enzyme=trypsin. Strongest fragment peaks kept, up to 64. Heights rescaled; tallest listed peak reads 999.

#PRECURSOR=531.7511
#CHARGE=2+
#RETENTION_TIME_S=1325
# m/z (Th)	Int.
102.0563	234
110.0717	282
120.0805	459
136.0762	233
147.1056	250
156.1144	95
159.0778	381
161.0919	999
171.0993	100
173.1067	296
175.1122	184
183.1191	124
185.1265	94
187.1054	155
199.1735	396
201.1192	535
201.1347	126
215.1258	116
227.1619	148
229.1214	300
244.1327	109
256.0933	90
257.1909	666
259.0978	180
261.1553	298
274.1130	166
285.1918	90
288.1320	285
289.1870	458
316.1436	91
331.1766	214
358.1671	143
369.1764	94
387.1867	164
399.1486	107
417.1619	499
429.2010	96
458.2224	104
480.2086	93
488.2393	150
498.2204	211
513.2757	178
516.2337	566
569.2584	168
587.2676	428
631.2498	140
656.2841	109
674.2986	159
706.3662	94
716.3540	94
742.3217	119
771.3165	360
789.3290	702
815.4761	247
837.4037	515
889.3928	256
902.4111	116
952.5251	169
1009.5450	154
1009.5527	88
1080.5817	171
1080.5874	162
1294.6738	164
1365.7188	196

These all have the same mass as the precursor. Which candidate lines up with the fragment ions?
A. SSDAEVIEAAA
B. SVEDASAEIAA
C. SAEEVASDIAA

C - SAEEVASDIAA. b and y ions that find a matching peak: 2 for A, 4 for B and 8 for C.

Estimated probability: 99%
Marked peaks:
102.06  imm. E
159.08  b2
161.09  y2
387.19  internal-EVAS
399.15  b4-H2O
417.16  b4
429.20  internal-AEEV
458.22  y5-H2O
488.24  a5
498.22  b5-H2O
516.23  b5
569.26  b6-H2O
587.27  b6
656.28  b7-H2O
674.30  b7
771.32  b8-H2O
789.33  b8
902.41  b9